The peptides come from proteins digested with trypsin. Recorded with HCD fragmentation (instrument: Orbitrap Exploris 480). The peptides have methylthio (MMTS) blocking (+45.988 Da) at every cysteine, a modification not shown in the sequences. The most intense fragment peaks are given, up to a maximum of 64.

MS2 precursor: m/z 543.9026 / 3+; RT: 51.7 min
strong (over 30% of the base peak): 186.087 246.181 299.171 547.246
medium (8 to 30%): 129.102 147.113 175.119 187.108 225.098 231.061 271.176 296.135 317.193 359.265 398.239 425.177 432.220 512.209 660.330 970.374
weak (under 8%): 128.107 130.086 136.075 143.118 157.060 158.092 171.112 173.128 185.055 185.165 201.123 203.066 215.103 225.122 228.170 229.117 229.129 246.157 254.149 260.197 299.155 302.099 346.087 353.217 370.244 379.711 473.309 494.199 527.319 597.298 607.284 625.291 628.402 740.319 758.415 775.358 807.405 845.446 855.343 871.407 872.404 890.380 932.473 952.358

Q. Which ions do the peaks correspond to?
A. {"175.119": "y1 +R", "246.157": "y2 +A", "317.193": "y3 +A", "432.220": "y4 +D", "547.246": "y5 +D", "660.330": "y6 +L", "775.358": "y7 +D", "890.380": "y8 +D", "225.098": "b2 +SH", "296.135": "b3 +A", "425.177": "b4 +E", "512.209": "b5 +S", "625.291": "b6 +L", "740.319": "b7 +D", "855.343": "b8 +D", "970.374": "b9 +D", "158.092": "y1-NH3", "229.129": "y2-NH3", "494.199": "b5-H2O", "607.284": "b6-H2O", "952.358": "b9-H2O", "597.298": "a6", "302.099": "internal DDA", "346.087": "internal DDD"}

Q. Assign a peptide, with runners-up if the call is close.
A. SHAESLDDDLDDAAR (confidence 99%)